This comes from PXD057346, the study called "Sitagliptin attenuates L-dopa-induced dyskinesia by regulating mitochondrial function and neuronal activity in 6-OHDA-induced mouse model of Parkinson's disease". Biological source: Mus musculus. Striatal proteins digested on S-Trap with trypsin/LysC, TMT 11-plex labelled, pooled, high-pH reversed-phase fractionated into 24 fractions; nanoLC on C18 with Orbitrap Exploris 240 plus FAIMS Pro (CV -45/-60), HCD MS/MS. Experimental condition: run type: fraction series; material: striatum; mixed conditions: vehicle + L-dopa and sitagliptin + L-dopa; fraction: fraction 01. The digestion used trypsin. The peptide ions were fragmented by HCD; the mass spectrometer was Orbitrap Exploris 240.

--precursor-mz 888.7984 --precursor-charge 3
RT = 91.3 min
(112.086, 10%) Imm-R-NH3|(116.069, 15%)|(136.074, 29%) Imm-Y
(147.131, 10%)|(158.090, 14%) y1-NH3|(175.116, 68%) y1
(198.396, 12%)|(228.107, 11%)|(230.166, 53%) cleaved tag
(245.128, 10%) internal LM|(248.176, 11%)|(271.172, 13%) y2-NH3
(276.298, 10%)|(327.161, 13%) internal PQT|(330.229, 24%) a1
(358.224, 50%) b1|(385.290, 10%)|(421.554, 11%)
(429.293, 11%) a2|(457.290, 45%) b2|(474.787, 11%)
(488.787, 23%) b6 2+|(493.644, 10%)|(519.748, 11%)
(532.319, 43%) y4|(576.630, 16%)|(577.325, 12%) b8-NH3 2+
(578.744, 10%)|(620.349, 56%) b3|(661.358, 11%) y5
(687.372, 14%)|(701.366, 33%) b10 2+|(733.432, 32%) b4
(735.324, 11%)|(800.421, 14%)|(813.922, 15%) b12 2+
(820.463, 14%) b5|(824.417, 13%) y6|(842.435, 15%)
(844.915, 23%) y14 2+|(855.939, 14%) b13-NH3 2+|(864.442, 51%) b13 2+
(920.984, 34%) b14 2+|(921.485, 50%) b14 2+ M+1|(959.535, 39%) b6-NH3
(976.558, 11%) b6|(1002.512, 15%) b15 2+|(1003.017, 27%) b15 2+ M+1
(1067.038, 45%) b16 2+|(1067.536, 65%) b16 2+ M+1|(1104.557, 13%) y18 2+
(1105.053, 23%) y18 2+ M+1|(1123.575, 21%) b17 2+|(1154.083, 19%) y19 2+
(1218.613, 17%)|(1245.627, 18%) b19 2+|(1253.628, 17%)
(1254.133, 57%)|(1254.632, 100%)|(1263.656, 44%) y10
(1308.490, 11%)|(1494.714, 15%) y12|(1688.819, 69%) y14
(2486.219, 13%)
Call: (tmt)-QVYLSRPPAC(cam)PQTLYELMLR (99%)
PTMs: a TMT 6/10/11-plex tag on the N-terminus and carbamidomethylation on C10; Chemical formula: C117[13C]4H195N30[15N]O32S2; Calculated monoisotopic mass: 2663.4130 Da; Precursor error: -14.9 ppm; Intensity explained: 74%; Bonds covered: 15 of 19; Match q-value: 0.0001; Protein's organism: Mus musculus